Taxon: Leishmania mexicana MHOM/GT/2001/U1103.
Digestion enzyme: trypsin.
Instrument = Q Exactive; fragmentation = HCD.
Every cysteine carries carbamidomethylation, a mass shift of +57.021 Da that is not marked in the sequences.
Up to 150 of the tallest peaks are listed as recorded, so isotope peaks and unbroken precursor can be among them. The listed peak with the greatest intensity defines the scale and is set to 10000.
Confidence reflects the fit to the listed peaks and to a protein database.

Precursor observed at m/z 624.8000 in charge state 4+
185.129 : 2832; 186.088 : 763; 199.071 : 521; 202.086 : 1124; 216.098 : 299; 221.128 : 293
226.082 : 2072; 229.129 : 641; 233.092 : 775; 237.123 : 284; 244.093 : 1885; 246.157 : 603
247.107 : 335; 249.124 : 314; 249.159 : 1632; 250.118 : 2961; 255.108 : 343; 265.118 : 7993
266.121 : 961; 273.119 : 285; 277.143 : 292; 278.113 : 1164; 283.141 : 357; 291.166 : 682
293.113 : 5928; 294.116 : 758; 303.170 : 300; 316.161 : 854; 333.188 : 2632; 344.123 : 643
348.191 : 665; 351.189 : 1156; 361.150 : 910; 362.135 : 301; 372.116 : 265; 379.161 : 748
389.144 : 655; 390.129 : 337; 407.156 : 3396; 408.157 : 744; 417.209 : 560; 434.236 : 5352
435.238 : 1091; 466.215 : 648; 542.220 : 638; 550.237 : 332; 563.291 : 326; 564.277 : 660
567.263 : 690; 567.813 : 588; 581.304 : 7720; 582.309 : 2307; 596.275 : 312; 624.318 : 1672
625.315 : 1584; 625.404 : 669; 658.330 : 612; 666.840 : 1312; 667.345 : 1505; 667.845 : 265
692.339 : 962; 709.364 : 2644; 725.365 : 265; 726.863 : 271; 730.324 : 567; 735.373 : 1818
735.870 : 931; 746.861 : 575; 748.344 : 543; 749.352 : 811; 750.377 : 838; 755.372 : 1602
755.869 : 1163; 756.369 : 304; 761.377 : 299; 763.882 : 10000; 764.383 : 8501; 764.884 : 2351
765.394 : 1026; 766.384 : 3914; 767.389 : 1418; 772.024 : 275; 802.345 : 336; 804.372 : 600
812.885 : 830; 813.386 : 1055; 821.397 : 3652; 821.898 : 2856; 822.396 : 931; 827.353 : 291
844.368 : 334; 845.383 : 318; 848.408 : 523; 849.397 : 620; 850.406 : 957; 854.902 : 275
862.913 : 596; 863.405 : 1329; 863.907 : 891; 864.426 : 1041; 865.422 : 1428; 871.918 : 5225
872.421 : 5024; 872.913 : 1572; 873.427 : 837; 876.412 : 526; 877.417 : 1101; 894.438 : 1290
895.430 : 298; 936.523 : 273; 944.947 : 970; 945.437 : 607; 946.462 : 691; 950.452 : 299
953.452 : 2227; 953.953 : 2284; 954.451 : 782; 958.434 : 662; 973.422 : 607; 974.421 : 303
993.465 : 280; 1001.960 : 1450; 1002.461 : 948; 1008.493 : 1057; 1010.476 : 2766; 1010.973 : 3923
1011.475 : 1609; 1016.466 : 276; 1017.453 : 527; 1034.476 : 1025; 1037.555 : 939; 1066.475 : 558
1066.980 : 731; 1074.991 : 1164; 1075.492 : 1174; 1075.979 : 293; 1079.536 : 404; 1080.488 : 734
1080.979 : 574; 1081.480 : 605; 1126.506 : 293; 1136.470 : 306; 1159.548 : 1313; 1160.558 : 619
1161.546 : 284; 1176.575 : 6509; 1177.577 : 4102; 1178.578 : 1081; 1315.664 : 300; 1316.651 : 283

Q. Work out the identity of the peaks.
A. 185.13 b2 | 186.09 AN internal | 216.10 EN-CO internal | 221.13 FT-CO internal | 226.08 EN-H2O internal | 229.13 y2-NH3 | 237.12 YT-CO internal | 244.09 EN internal | 246.16 y2 | 247.11 YT-H2O internal | 249.12 FT internal | 250.12 NY-CO internal | 265.12 YT internal | 266.12 YT internal isotope | 278.11 NY internal | 283.14 PAN internal | 293.11 YE internal | 294.12 YE internal isotope | 316.16 y3-NH3 | 333.19 y3 | 348.19 b3 | 351.19 GHR internal | 361.15 NYT-H2O internal | 379.16 NYT internal | 389.14 YEN-H2O internal | 407.16 YEN internal | 408.16 YEN internal isotope | 417.21 y4-NH3 | 434.24 y4 | 435.24 y4 isotope | 466.22 DGHR internal | 563.29 y5-H2O | 564.28 y5-NH3 | 581.30 y5 | 582.31 y5 isotope | 596.28 PANQGQ internal | 658.33 y12-NH3 2+ | 666.84 y12 2+ | 667.35 y12 2+ isotope | 667.85 y12 2+ 2nd isotope | 692.34 y6-NH3 | 709.36 y6 | 726.86 y13-NH3 2+ | 735.37 y13 2+ | 735.87 y13 2+ isotope | 749.35 y7-NH3 | 755.37 y14-NH3 2+ | 755.87 y14-NH3 2+ isotope | 756.37 y14-NH3 2+ 2nd isotope | 763.88 y14 2+ | 764.38 y14 2+ isotope | 764.88 y14 2+ 2nd isotope | 766.38 y7 | 767.39 y7 isotope | 812.89 y15-NH3 2+ | 813.39 y15-NH3 2+ isotope | 821.40 y15 2+ | 821.90 y15 2+ isotope | 822.40 y15 2+ 2nd isotope | 862.91 y16-H2O 2+ | 863.41 y16-NH3 2+ | 863.91 y16-NH3 2+ isotope | 871.92 y16 2+ | 872.42 y16 2+ isotope | 877.42 y8-NH3 | 894.44 y8 | 944.95 y17-NH3 2+ | 953.45 y17 2+ | 953.95 y17 2+ isotope | 954.45 y17 2+ 2nd isotope | 958.43 b17 2+ | 1001.96 y18-NH3 2+ | 1002.46 y18-NH3 2+ isotope | 1008.49 y9 | 1010.48 y18 2+ | 1010.97 y18 2+ isotope | 1011.48 y18 2+ 2nd isotope | 1066.48 y19-NH3 2+ | 1066.98 y19-NH3 2+ isotope | 1074.99 y19 2+ | 1075.49 y19 2+ isotope | 1159.55 y11-NH3 | 1160.56 y11-NH3 isotope | 1176.58 y11 | 1177.58 y11 isotope | 1178.58 y11 2nd isotope

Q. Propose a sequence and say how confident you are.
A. ALYENYTDGHRPANQGQFTSAR - 99%